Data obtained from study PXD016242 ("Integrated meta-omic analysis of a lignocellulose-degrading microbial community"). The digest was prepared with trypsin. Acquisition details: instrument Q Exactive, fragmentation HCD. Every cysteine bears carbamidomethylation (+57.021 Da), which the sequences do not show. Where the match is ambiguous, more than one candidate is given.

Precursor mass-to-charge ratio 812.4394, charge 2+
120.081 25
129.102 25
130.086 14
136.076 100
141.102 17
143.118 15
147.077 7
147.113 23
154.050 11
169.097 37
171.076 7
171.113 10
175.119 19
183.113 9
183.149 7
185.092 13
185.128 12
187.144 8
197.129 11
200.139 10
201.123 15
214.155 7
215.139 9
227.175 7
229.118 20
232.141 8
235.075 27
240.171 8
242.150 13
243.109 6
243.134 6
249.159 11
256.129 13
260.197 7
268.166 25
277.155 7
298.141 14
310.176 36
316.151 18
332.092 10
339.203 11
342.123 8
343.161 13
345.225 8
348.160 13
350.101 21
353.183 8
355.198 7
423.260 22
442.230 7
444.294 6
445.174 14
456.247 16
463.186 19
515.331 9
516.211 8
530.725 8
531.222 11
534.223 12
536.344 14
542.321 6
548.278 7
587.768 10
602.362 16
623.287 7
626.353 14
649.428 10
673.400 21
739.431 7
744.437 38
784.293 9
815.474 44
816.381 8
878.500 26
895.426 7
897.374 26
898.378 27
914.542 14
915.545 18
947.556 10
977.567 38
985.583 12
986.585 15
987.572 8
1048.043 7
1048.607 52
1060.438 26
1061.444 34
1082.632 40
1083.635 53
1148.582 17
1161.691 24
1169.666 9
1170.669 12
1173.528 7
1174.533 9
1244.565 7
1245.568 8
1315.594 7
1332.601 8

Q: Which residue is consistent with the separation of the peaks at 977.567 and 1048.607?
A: The spacing of 71.040 matches alanine (A), whose residue mass is 71.037.

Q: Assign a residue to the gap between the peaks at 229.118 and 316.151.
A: Observed 87.033, residue mass 87.032, matched to serine (S).

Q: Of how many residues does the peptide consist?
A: 14 residues long.

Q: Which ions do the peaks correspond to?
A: y1-H2O 129.102, y1-NH3 130.086, immonium Y 136.076, y1 147.113, a2 201.123, b2 229.118, b3-H2O 298.141, y2 310.176, b3 316.151, internal DSM[+15.9949]-H2O 332.092, internal NDL 343.161, internal SM[+15.9949]L 348.160, internal DSM[+15.9949] 350.101, y3 423.260, internal VNDL 442.230, b4-H2O 445.174, internal NDLL 456.247, b4 463.186, y4 536.344, y5 649.428, y7 878.500, y8 977.567, y9 1048.607, y10 1161.691

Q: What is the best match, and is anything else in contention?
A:
- IDSM[+15.9949]LAVNDLLIYK (confident)

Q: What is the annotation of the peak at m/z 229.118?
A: m/z 229.118 = b2; the first 2 residues (ID), charge 1+.

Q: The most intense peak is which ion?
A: Peak m/z 136.076 -> immonium Y: the immonium ion of tyrosine.

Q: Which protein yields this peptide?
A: Prolow-density lipoprotein receptor-related protein 1-like beta-propeller domain-containing protein (Cthe_2422, A3DI45, Acetivibrio thermocellus), residues 162 to 175.

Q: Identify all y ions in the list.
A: y1, y2, y3, y4, y5, y7, y8, y9 and y10.